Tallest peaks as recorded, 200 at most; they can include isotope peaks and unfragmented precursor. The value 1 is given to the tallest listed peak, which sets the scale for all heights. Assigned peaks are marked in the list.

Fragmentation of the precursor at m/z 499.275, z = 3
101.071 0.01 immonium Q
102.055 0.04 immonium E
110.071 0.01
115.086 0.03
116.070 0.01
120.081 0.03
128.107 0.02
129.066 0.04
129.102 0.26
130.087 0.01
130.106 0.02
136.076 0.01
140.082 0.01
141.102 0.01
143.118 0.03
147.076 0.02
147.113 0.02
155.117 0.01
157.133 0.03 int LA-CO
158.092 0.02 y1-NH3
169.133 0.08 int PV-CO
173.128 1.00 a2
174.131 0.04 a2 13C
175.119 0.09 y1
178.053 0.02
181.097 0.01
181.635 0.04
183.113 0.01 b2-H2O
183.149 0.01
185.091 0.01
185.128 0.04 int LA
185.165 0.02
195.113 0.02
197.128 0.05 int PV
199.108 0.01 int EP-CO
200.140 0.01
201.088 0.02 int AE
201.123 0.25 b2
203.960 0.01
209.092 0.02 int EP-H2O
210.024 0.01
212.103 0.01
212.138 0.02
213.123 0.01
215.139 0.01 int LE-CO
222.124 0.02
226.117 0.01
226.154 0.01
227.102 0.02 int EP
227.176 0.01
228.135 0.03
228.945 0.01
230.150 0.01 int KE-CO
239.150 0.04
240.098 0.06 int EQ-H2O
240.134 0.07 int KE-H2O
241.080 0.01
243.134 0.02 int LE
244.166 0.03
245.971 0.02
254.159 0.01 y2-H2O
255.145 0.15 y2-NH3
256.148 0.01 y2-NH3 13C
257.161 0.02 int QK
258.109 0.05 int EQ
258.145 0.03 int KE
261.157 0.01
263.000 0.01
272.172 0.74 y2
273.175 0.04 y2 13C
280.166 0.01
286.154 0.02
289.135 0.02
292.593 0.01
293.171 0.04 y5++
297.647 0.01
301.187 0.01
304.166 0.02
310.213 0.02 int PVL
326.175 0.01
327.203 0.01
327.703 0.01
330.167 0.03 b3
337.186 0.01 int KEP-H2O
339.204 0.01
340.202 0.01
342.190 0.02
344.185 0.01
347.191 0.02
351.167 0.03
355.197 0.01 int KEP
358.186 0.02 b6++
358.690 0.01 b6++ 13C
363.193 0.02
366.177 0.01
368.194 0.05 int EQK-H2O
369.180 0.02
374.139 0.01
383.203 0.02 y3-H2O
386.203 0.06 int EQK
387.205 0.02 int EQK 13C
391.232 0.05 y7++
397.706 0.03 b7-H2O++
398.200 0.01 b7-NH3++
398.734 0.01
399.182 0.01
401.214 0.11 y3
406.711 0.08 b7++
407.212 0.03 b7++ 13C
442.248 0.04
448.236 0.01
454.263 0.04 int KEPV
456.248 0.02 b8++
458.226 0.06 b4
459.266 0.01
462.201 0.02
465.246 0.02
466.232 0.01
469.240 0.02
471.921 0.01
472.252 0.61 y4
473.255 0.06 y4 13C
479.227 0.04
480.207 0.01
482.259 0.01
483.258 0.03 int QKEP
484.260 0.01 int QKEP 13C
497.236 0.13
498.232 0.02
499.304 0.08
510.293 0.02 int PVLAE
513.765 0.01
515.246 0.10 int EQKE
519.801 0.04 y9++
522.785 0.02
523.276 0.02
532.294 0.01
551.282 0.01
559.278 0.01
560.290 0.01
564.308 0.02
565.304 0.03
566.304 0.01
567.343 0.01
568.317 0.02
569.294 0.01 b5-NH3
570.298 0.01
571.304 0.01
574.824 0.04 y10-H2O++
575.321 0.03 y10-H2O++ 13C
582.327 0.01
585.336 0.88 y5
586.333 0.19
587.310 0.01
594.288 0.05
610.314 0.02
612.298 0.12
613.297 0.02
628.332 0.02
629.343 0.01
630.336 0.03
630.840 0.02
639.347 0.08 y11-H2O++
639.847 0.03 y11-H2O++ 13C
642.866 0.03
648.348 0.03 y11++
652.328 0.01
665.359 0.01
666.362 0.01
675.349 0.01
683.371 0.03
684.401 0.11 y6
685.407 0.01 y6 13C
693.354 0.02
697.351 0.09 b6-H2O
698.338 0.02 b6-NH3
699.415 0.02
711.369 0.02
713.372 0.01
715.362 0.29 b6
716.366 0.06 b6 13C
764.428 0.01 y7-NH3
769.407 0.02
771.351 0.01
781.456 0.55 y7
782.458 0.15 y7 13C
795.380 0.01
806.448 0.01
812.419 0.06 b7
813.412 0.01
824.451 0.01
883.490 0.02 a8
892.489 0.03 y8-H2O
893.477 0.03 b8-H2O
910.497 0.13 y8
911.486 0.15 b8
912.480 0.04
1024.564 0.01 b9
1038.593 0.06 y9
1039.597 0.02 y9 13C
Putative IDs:
1. SLEQKEPVLAEPR, probability 99%
Molecular formula: C65H110N18O22 | Monoisotopic mass: 1494.8042 Da | Cleavages seen: 11 of 12 | Species: Mus musculus | Measured neutral mass: 1494.803 Da | Residues the ladder does not order: S1-L2

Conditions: The sample derives from Mus musculus. Sample conditions: material: keratinocytes; genotype: Cre-inducible TurboID-MAP3K1 transgenic. Protease for the digest: trypsin. Instrument and fragmentation method: Orbitrap Eclipse, HCD.